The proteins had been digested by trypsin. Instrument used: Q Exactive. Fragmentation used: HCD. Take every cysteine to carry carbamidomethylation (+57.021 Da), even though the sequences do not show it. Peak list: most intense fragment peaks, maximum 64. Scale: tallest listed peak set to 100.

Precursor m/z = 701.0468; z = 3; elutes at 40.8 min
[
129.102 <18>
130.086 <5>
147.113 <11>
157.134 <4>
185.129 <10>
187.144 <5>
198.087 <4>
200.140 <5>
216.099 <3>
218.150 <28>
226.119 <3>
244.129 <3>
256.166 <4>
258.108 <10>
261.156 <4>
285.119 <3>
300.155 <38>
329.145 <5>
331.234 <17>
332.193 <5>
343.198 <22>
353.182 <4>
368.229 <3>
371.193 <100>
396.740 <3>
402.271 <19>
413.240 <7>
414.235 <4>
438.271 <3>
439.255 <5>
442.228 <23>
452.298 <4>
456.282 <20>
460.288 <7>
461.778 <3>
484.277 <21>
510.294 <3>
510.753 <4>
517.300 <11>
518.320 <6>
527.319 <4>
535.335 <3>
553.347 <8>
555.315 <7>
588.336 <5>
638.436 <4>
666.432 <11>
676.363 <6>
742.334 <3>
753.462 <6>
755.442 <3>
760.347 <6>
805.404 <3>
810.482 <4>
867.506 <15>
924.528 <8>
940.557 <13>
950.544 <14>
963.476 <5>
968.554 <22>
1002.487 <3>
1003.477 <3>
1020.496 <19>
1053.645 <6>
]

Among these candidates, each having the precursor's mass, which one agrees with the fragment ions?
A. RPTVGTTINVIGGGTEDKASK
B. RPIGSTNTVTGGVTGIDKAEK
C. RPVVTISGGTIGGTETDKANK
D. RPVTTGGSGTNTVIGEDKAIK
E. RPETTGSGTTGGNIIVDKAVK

It's C: RPVVTISGGTIGGTETDKANK.

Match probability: 99%
Ions assigned: {"129.102": "y1-H2O", "130.086": "y1-NH3", "147.113": "y1", "198.087": "internal GGT-H2O", "216.099": "internal GGT", "244.129": "y2-NH3", "261.156": "y2", "332.193": "y3", "368.229": "b7-H2O++", "396.740": "b8-H2O++", "452.298": "b4", "460.288": "y4", "510.753": "y10++", "535.335": "b5-H2O", "553.347": "b5", "638.436": "a6", "666.432": "b6", "676.363": "y6", "753.462": "b7", "805.404": "y7", "810.482": "b8", "867.506": "b9", "940.557": "a10", "950.544": "b10-H2O", "963.476": "y9", "968.554": "b10", "1002.487": "y10-H2O", "1003.477": "y10-NH3", "1020.496": "y10"}